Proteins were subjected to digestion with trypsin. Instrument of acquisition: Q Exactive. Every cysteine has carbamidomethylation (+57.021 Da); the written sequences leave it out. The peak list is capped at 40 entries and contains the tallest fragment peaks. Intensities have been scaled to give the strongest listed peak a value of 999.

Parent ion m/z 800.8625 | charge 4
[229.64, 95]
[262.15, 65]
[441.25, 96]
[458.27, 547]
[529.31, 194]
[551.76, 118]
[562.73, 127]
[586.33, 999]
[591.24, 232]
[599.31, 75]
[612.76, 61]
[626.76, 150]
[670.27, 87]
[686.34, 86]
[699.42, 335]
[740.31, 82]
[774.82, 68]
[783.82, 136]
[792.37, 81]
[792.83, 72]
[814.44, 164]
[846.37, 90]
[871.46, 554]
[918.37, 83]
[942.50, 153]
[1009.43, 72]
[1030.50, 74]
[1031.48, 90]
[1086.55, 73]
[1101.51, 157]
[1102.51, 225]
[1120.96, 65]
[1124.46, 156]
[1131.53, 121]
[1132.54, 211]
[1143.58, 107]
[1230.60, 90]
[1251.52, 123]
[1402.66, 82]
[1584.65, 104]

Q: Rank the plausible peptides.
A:
* RHASFSCYDGASGTSPSTTSGGSAGDLGAPVSR, 99%

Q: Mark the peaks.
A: {"229.64": "y4++", "262.15": "y2", "441.25": "y4-NH3", "458.27": "y4", "529.31": "y5", "562.73": "b9++", "586.33": "y6", "591.24": "b10++", "599.31": "b5", "626.76": "b11++", "670.27": "b12++", "686.34": "b6", "699.42": "y7", "740.31": "b14-H2O++", "783.82": "b15-H2O++", "792.83": "b15++", "814.44": "y8", "846.37": "b7", "871.46": "y9", "942.50": "y10", "1009.43": "b8", "1086.55": "y12", "1120.96": "b23-H2O++", "1124.46": "b9", "1143.58": "y13", "1230.60": "y14", "1251.52": "b26++", "1584.65": "b15"}

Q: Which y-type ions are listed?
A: y2, y4, y5, y6, y7, y8, y9, y10, y12, y13 and y14.

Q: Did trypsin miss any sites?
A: The missed-cleavage count is 1, with no cut after R1.